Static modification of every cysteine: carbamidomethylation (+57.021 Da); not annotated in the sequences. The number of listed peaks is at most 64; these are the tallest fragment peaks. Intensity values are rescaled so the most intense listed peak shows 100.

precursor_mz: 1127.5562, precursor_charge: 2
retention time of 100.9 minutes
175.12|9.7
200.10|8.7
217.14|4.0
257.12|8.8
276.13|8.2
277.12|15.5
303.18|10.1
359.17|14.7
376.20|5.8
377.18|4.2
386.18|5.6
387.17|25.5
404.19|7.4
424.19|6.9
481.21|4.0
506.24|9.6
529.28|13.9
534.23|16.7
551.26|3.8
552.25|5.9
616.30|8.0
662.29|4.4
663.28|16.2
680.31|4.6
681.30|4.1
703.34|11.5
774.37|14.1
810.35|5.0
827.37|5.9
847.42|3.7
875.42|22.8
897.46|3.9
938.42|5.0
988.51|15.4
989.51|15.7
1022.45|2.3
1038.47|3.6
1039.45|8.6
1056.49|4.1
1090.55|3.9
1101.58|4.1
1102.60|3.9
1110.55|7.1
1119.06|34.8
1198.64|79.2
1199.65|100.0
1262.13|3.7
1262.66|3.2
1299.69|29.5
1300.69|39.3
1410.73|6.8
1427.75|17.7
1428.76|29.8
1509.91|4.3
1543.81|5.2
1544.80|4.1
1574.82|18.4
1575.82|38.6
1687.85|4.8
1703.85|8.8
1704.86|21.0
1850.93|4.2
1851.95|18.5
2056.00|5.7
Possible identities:
* QAGFFEFQTPILTASSPEGAR - high, 99%
Calculated mass: 2253.1066 Da
Error: -3.9 ppm
Intensity explained: 81%
Backbone bonds with an ion: 17 of 20
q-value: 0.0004
Source protein: Aspartate--tRNA(Asp/Asn) ligase (aspS, A0ABX6EJ27)
Location: 158-178
Residues the ladder does not order: Q1-A2, P17-E18, G19-A20
What each peak is:
y1: 175.12
b2: 200.10
b3: 257.12
int FQ: 276.13
int FE: 277.12
y3: 303.18
int FQT-H2O: 359.17
a4: 376.20
int FQT: 377.18
b4-H2O: 386.18
b4-NH3: 387.17
b4: 404.19
int FFE: 424.19
int GFFE: 481.21
y5: 529.28
b5-NH3: 534.23
b5: 551.26
y6: 616.30
b6-H2O: 662.29
b6-NH3: 663.28
b6: 680.31
y7: 703.34
y8: 774.37
b7-NH3: 810.35
b7: 827.37
y9: 875.42
y10: 988.51
y10 13C: 989.51
b9-H2O: 1038.47
b9-NH3: 1039.45
b9: 1056.49
y11: 1101.58
parent-NH3++: 1119.06
y12: 1198.64
y12 13C: 1199.65
y13: 1299.69
y13 13C: 1300.69
y14-NH3: 1410.73
y14: 1427.75
y14 13C: 1428.76
y15: 1574.82
y16: 1703.85
y17: 1850.93

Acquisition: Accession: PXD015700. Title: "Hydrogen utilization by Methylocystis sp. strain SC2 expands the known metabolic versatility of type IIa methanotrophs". The biological source of the sample is Methylocystis hydrogenophila. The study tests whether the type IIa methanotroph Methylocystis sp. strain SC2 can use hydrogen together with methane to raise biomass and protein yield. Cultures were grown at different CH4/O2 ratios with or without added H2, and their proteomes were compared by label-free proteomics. Proteins were subjected to digestion with trypsin. The data come from Q Exactive.